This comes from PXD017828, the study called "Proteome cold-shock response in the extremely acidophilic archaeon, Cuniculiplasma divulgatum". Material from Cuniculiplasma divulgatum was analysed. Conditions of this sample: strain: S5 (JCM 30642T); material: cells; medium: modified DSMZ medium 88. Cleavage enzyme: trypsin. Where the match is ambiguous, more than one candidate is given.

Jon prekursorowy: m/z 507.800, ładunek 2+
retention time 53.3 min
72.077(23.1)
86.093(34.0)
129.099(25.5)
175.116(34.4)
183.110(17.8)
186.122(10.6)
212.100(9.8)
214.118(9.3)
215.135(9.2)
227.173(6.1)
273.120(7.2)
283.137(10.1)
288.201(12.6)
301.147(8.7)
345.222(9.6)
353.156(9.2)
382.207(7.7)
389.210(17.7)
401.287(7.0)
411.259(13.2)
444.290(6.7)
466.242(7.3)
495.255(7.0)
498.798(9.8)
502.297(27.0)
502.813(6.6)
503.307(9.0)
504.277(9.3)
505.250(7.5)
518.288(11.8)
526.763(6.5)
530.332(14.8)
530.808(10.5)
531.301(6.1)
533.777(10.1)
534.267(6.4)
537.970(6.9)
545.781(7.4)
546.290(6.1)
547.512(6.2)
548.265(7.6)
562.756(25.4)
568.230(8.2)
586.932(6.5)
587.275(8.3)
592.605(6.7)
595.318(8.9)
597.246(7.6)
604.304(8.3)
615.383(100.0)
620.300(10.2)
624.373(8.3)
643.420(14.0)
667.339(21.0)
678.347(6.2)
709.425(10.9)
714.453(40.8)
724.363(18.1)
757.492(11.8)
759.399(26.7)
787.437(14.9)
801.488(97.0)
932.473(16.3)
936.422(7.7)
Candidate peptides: {"GGVSVLLVDR": 0.99}
Modifications: none; Formula: C44H79N13O14; Theoretical neutral mass: 1013.5869 Da; Explained intensity: 40%; Bonds covered: 6 of 9; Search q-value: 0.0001; Stretches of unproven order: G1-V3, V8-D9
Ion assignments: 175.12 -> y1 | 186.12 -> a3 | 214.12 -> b3 | 273.12 -> y2-NH3 | 283.14 -> b4-H2O | 301.15 -> b4 | 382.21 -> b5-H2O | 389.21 -> y3 | 498.80 -> p-H2O 2+ | 502.30 -> y4 | 615.38 -> y5 | 714.45 -> y6 | 801.49 -> y7